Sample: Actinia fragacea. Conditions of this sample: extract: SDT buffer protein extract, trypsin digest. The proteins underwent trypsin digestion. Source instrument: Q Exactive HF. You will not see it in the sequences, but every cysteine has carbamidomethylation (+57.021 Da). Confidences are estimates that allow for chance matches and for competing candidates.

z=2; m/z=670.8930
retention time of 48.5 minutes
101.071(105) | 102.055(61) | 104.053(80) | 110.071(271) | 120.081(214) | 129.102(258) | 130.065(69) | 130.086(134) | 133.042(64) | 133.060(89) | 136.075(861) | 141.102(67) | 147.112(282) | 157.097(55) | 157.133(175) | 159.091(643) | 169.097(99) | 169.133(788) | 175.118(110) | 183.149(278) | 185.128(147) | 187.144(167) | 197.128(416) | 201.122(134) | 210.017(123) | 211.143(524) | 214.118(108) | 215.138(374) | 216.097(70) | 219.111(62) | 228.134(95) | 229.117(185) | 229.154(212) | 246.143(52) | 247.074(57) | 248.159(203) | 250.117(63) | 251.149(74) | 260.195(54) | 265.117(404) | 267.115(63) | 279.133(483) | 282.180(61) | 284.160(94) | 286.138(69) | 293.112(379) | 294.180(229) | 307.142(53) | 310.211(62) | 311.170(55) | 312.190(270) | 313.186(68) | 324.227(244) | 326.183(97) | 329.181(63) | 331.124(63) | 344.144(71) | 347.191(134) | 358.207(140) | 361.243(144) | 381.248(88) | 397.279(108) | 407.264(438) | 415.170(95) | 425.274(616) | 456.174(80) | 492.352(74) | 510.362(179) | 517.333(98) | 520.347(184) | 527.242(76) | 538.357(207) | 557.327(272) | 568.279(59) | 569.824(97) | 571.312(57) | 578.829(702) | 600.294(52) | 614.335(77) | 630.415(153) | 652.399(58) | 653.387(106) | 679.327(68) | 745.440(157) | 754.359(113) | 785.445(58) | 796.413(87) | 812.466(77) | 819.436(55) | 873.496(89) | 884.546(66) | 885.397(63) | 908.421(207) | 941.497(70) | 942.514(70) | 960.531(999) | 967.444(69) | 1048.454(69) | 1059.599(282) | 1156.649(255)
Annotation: [(147.112, "y1"), (248.159, "y2"), (361.243, "y3"), (517.333, "y5"), (630.415, "y6"), (745.440, "y7"), (873.496, "y8"), (960.531, "y9"), (1059.599, "y10"), (1156.649, "y11"), (578.829, "y11^2+"), (185.128, "b2"), (282.180, "b3"), (381.248, "b4"), (129.102, "y1-H2O"), (130.086, "y1-NH3"), (942.514, "y9-H2O"), (569.824, "y11-H2O^2+"), (157.133, "a2"), (284.160, "int PVS"), (286.138, "int DLG"), (331.124, "int SQD"), (527.242, "int PVSQD"), (101.071, "imm(Q)")]
Possible identities:
  IAPVSQDLGVLTK [0.99]
Modified residues: none; Formula: C60H105N15O19; Theoretical neutral mass: 1339.7711 Da; Mass error: +0.2 ppm; Matched intensity: 27%; Cleavages seen: 10 of 12; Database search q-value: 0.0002; Protein match: Pancreatic lipase-related protein 2-like isoform X1 (LOC116291758, A0A6P8HG68); Protein positions: 406-418; Precursor neutral mass: 1339.771 Da; Cleavage: one end was not made by the enzyme; Order not shown by the fragments: I1-A2, G9-V10